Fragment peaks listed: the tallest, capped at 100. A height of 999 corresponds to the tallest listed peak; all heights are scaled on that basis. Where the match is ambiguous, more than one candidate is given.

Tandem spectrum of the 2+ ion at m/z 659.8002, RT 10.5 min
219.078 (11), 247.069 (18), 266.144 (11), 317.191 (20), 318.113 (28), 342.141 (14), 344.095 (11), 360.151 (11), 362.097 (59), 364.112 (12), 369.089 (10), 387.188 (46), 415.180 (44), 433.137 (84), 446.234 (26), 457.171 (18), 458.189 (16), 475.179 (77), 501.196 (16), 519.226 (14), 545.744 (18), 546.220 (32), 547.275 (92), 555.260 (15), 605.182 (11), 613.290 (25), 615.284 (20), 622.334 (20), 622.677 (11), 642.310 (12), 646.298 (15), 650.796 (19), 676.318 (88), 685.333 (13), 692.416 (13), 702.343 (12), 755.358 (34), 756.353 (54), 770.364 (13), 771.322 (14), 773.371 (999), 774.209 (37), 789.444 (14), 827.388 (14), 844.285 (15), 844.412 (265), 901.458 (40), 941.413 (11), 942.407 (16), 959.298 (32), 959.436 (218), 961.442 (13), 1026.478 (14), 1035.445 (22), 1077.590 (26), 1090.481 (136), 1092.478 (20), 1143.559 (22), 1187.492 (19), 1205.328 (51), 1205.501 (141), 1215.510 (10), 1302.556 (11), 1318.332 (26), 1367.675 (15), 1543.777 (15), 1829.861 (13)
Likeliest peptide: IDMDAPETERAA (near certain)
Monoisotopic mass: 1317.5871 Da
Error: -0.9 ppm
Backbone bonds with an ion: 10 of 11
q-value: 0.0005
Precursor neutral mass: 1317.586 Da
Stretches of unproven order: R10-A11
Peak assignments:
317.191 → y3 +RAA
446.234 → y4 +E
547.275 → y5 +T
676.318 → y6 +E
773.371 → y7 +P
387.188 → y7 2+
844.412 → y8 +A
959.436 → y9 +D
1090.481 → y10 +M
545.744 → y10 2+
1205.501 → y11 +D
360.151 → b3 +IDM
475.179 → b4 +D
546.220 → b5 +A
615.284 → b11 2+
755.358 → y7-H2O
756.353 → y7-NH3
827.388 → y8-NH3
941.413 → y9-H2O
942.407 → y9-NH3
1187.492 → y11-H2O
342.141 → b3-H2O
457.171 → b4-H2O
650.796 → p-H2O 2+
362.097 → internal DMD
433.137 → internal DMDA
613.290 → internal PETER

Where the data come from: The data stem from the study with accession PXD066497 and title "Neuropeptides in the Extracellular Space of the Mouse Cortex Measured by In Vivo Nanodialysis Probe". The specimen is from Mus musculus. No protease was added before measurement. The spectra were recorded on timsTOF Pro.